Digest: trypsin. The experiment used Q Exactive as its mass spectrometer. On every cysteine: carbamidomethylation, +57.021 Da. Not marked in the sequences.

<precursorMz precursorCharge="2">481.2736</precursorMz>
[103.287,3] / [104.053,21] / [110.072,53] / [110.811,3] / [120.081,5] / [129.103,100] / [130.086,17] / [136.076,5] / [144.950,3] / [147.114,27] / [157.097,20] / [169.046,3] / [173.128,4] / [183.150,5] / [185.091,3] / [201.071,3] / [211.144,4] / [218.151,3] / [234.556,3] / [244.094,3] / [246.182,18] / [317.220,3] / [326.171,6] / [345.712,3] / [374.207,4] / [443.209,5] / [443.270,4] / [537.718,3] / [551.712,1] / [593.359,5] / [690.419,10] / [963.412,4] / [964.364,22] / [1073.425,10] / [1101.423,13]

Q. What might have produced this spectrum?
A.
1. GVDPLYVAK - 0.99

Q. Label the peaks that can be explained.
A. a_2 = 129.10 | y_1-NH3 = 130.09 | immonium Y = 136.08 | y_1 = 147.11 | b_2 = 157.10 | internal-PL-CO = 183.15 | internal-PL = 211.14 | y_2 = 218.15 | y_3 = 317.22 | internal-DPL = 326.17 | y_6²⁺ = 345.71 | internal-PLY = 374.21 | y_5 = 593.36 | y_6 = 690.42

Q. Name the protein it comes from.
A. Alcohol dehydrogenase iron-type/glycerol dehydrogenase GldA domain-containing protein (HMPREF9195_00944, A0AA87NMD1, Treponema medium), residues 312 to 320.

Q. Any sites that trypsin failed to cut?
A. There are none.